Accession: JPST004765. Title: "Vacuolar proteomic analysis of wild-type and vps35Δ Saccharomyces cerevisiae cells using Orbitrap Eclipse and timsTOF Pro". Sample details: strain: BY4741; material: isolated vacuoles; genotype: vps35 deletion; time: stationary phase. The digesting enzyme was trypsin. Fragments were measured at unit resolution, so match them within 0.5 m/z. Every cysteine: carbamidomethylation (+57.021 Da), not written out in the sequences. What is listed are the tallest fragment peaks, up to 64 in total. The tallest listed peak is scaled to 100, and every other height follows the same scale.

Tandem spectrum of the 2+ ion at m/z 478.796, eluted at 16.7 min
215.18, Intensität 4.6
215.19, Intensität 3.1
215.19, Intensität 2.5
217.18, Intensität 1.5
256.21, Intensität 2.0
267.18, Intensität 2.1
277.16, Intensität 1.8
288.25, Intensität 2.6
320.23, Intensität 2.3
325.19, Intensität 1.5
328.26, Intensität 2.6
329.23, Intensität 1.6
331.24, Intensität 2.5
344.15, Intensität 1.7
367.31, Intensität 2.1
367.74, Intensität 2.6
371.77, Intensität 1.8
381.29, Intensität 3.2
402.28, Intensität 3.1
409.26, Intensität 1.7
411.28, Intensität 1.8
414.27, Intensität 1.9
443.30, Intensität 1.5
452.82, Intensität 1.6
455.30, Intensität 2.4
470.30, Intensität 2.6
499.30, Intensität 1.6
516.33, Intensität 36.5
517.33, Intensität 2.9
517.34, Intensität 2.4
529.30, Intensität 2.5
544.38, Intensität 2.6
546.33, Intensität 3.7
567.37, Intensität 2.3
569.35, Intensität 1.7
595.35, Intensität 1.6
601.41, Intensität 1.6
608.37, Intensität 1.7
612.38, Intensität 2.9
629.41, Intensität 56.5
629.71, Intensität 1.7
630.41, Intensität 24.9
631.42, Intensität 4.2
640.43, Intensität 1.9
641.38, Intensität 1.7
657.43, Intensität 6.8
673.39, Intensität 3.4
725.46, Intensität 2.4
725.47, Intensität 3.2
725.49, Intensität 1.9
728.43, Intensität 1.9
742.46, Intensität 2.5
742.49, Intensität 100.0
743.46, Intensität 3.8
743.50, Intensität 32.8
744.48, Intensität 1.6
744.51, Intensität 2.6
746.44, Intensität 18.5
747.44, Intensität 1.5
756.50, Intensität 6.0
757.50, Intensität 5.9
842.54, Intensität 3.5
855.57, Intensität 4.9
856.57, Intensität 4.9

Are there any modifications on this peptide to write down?
Nope.

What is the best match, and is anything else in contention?
TLLINNLR
Estimated confidence: 99%

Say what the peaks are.
y2 (288.25) | y3 (402.28) | y4 (516.33) | y5 (629.41) | y6 (742.49) | y7 (855.57) | b2 (215.18) | b3 (328.26) | y5-NH3 (612.38) | y6-NH3 (725.47) | y4 isotope (517.33) | y6 isotope (743.46)

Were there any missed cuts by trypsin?
No missed sites.

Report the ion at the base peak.
The ion y6 accounts for m/z 742.49: the last 6 residues (LINNLR), charge 1+.